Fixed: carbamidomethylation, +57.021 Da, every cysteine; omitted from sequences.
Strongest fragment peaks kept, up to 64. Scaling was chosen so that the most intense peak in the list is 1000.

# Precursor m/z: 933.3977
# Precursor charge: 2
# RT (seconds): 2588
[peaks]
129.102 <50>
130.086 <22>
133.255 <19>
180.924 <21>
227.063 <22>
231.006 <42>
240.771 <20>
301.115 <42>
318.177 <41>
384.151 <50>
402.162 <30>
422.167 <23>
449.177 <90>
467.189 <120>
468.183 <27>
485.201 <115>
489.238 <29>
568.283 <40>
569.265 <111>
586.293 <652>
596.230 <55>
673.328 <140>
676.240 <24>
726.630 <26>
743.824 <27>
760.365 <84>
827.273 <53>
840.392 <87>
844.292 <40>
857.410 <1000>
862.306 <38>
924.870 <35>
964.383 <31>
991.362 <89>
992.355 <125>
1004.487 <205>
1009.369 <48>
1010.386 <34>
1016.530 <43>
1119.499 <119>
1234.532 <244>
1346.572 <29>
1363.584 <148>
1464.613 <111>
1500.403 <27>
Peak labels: y3 318.18, y5 489.24, y6 586.29, y7 673.33, y8 760.37, y9 857.41, y10 1004.49, y11 1119.50, y12 1234.53, y13 1363.58, y14 1464.61, b3 301.12, b4 402.16, b8 862.31, b9 1009.37, y1-H2O 129.10, y1-NH3 130.09, y6-NH3 569.27, y9-NH3 840.39, y13-NH3 1346.57, b4-H2O 384.15, b5-H2O 485.20, b8-H2O 844.29, b9-H2O 991.36, b9-NH3 992.36, p-NH3²⁺ 924.87
Peptide matches:
* EGNTTEDDFPSSPGNGNK (0.99)
Molecular formula: C75H112N22O34
Calculated monoisotopic mass: 1864.7711 Da
Error: +5.2 ppm
Matched intensity: 83%
Backbone bonds with an ion: 12 of 17
Observed mass: 1864.781 Da
Stretches of unproven order: E1-N3, G14-N15, G16-K18

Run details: The sample was obtained from Homo sapiens. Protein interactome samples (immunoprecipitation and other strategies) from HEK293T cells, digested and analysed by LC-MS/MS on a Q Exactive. Conditions of this sample: strain: HEK293T; material: cells. Enzyme used for proteolysis: trypsin. The peptide ions were fragmented by HCD.